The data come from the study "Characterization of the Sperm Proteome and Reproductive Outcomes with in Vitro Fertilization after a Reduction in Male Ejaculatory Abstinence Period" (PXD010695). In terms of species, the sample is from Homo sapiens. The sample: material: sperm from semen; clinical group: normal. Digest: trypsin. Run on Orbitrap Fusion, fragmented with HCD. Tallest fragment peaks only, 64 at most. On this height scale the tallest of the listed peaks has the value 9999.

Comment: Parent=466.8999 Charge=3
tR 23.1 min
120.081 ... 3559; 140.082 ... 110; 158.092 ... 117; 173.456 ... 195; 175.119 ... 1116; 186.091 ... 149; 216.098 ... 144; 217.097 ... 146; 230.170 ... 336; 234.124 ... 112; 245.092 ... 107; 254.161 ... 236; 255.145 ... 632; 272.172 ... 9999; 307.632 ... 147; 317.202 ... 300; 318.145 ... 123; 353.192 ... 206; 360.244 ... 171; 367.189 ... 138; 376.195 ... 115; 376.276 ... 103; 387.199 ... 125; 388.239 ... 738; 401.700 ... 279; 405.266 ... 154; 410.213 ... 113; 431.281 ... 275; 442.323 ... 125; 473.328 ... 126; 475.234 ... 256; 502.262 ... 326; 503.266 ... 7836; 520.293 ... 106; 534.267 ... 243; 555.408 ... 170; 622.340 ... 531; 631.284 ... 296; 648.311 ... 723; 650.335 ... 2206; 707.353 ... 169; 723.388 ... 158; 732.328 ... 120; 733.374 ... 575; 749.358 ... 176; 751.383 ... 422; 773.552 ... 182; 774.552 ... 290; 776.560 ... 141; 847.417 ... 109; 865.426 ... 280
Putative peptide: (tmt)-SADFTNFDPR (confidence 99%)
Modifications: a TMT 6/10/11-plex tag on the N-terminus; Calculated monoisotopic mass: 1397.6778 Da; Mass error: +0.0 ppm; Matched intensity: 88%; Bond coverage: 9 of 9; Protein: Carbonic anhydrase 2 (CA2, P00918); Location: 172-181; Order not shown by the fragments: none
Annotation: y2 272.172, b3 503.266, immonium F 120.081, b4 650.335, y1 175.119, b2 388.239, y5 648.311, y2-NH3 255.145, b5-H2O 733.374, a4 622.340, b5 751.383, cleaved tag 230.170, b1 317.202, y5-NH3 631.284, b6 865.426, y4 534.267, y2-H2O 254.161, y6 749.358, a2 360.244, a5 723.388, internal TN 216.098, y3 387.199, y6-NH3 732.328, y1-NH3 158.092, b6-H2O 847.417